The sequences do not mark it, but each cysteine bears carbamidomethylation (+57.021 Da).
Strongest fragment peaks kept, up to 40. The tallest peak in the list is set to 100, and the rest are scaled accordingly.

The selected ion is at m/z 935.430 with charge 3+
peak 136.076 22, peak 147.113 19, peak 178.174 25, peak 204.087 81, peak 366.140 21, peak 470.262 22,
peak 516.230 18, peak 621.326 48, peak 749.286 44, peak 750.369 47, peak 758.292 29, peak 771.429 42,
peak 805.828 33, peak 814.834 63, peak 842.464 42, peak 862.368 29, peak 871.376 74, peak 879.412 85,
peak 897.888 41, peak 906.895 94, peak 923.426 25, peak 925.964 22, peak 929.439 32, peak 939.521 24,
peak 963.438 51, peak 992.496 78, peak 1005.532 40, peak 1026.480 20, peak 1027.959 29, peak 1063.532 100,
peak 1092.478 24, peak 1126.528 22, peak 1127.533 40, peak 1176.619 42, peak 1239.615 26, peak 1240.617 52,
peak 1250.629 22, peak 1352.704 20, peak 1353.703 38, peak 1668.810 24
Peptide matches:
- VEGDTCSLN(deam)EFSITGSTYAPIGEVQ(deam)K, 65%
- VEGDTCSLNEFSITGSTYAPIGEVQ(deam)K isolated at M+1, 15%
The 1 Da shift has two readings: isotope or deamidation.
Precursor neutral mass: 2803.268 Da
Ion assignments under the best match:
peak 136.076 22 "imm Y", peak 147.113 19 "y1", peak 178.174 25 "?", peak 204.087 81 "?", peak 366.140 21 "?", peak 470.262 22 "?",
peak 516.230 18 "?", peak 621.326 48 "?", peak 749.286 44 "b7", peak 750.369 47 "?", peak 758.292 29 "?", peak 771.429 42 "y7",
peak 805.828 33 "?", peak 814.834 63 "?", peak 842.464 42 "y8", peak 862.368 29 "b8", peak 871.376 74 "?", peak 879.412 85 "?",
peak 897.888 41 "?", peak 906.895 94 "?", peak 923.426 25 "?", peak 925.964 22 "?", peak 929.439 32 "prec-H2O+++", peak 939.521 24 "?",
peak 963.438 51 "?", peak 992.496 78 "?", peak 1005.532 40 "y9", peak 1026.480 20 "?", peak 1027.959 29 "?", peak 1063.532 100 "y20-NH3++",
peak 1092.478 24 "?", peak 1126.528 22 "?", peak 1127.533 40 "?", peak 1176.619 42 "?", peak 1239.615 26 "?", peak 1240.617 52 "?",
peak 1250.629 22 "y12", peak 1352.704 20 "?", peak 1353.703 38 "?", peak 1668.810 24 "?"

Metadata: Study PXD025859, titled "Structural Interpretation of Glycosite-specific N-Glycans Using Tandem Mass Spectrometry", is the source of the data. The study develops StrucGP, an algorithm for interpreting site-specific N-glycan structures on intact glycopeptides from tandem mass spectra. Intact glycopeptides from mouse brain, Drosophila cells and a mixture of four standard glycoproteins were analysed, using different combinations of desalting and enrichment columns and exoglycosidase digestions (sialidase, fucosidase, hexosaminidase, galactosidase) to validate the structure assignments. Sample conditions: organism: Mus musculus; material: brain; treatment: sialidase. Peptides were produced with trypsin as the protease. Acquired on Orbitrap Fusion Lumos with HCD.